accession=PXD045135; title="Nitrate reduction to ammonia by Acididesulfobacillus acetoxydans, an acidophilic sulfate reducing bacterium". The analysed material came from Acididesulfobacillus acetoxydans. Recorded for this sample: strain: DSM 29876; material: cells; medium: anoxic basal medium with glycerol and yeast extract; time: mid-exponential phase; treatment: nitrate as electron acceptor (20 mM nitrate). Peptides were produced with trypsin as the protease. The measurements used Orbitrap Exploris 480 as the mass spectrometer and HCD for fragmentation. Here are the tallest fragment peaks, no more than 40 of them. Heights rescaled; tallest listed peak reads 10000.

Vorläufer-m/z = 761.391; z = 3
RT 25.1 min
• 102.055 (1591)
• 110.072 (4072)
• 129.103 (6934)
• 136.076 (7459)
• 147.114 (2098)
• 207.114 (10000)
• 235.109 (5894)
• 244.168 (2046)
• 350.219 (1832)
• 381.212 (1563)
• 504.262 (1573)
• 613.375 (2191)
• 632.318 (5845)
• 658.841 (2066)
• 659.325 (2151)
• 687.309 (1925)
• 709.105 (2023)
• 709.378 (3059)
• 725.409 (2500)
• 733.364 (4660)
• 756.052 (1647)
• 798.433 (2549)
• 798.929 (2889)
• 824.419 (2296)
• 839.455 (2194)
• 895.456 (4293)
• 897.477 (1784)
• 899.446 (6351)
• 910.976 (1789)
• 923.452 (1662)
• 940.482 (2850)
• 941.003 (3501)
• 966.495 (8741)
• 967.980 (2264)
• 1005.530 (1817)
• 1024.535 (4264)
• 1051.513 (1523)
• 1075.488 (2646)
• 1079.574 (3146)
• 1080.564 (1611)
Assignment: AYLDSHPYQKIAADSLQYAK
Reliability: firm
Other possibilities: -
Theoretical neutral mass: 2281.1379 Da
Intensity explained: 60%
Backbone bonds with an ion: 11 of 19
Protein: Bacterial extracellular solute-binding protein (DEACI_4041, A0A8S0W5J7)
Location: 371-390
Protein's organism: Acididesulfobacillus acetoxydans
Order not shown by the fragments: A1-Y2, D4-H6, P7-Q9, S15-Q17, Y18-A19
Matched peaks: {"y1": 147.11, "y3": 381.21, "y6": 709.38, "y7": 824.42, "y8": 895.46, "y9": 966.50, "y10": 1079.57, "y14++": 798.43, "y17++": 967.98, "y18++": 1024.54, "b2": 235.11, "b6": 687.31, "b9": 1075.49, "b11++": 658.84, "y1-H2O": 129.10, "a2": 207.11, "immonium H": 110.07, "immonium Y": 136.08, "y14++ isotope": 798.93}